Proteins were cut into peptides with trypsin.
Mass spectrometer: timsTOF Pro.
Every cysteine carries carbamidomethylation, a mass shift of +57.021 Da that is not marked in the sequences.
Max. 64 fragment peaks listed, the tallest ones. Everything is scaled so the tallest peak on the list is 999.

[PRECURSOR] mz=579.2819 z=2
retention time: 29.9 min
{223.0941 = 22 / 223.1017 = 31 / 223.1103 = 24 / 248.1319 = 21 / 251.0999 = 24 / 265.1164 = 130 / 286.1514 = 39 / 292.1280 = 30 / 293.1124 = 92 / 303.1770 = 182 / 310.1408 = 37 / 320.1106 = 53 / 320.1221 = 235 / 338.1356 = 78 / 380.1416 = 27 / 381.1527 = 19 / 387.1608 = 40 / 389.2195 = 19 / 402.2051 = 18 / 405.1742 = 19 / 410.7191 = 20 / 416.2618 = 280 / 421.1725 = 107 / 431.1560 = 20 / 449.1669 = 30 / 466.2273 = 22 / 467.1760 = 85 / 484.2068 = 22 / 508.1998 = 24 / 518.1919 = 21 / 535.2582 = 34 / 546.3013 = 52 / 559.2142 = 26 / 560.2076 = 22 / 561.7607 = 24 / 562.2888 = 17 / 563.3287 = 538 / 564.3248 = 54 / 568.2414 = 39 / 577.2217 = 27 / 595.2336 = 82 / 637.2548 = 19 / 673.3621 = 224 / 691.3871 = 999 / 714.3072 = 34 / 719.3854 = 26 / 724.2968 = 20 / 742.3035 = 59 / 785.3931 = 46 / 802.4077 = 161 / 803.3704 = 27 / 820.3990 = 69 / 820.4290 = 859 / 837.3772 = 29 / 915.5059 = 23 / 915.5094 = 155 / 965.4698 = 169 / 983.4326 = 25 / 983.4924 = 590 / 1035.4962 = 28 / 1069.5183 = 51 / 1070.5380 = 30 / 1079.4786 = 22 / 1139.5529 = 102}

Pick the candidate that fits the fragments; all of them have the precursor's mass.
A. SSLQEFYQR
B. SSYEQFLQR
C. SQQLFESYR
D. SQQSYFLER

Answer B: SSYEQFLQR.

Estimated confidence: 99%
Labelled peaks:
y2: 303.1770
y3: 416.2618
y4: 563.3287
y5: 691.3871
y6: 820.4290
y6(2+): 410.7191
y7: 983.4924
b3: 338.1356
b4: 467.1760
b5: 595.2336
b6: 742.3035
y2-NH3: 286.1514
y4-NH3: 546.3013
y6-NH3(2+): 402.2051
b3-H2O: 320.1221
b4-H2O: 449.1669
b5-H2O: 577.2217
b6-H2O: 724.2968
b7-H2O: 837.3772
a3: 310.1408
a6: 714.3072
int(SY): 251.0999
int(YE-CO): 265.1164
int(YE): 293.1124
int(SYE): 380.1416
int(QFL): 389.2195
int(EQF): 405.1742
int(YEQ): 421.1725
int(SYEQ): 508.1998
int(YEQF): 568.2414